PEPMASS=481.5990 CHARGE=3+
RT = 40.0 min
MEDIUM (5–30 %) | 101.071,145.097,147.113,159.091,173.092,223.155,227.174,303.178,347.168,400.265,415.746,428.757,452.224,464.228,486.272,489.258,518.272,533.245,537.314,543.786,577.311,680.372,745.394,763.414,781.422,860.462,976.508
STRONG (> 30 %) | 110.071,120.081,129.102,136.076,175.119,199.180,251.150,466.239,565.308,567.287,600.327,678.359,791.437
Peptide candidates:
1) HLSNLPTLTYGAR [secure]
Calculated mass: 1441.7678 Da
Precursor error: +5.1 ppm
Bonds covered: 9 of 12
Protein: Uncharacterized protein (CJ263_02000, A0A223V184)
Residues: 226-238
Observed mass: 1441.775 Da
Peak identities: Imm-H 110.071 | Imm-Y 136.076 | y1 175.119 | a2 223.155 | b2 251.150 | y3 303.178 | b4 452.224 | y4 466.239 | a5 537.314 | b5 565.308 | y5 567.287 | y6 680.372 | b7-H2O 745.394 | b7 763.414 | y7 781.422 | y8-H2O 860.462

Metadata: The biological source of the sample is Maribacter sp. MAR_2009_72. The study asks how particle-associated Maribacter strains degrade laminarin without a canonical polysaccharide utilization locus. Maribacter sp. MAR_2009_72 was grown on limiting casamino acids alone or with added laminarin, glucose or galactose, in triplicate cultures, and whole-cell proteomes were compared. Sample details: strain: MAR_2009_72 (DSM 29384); material: cells; medium: HaHa_100V with 0.3 g/L casamino acids; treatment: galactose; dose: 2 g/L; time: harvest at OD600 0.25. Digest: trypsin. Acquisition details: instrument Q Exactive HF, fragmentation HCD.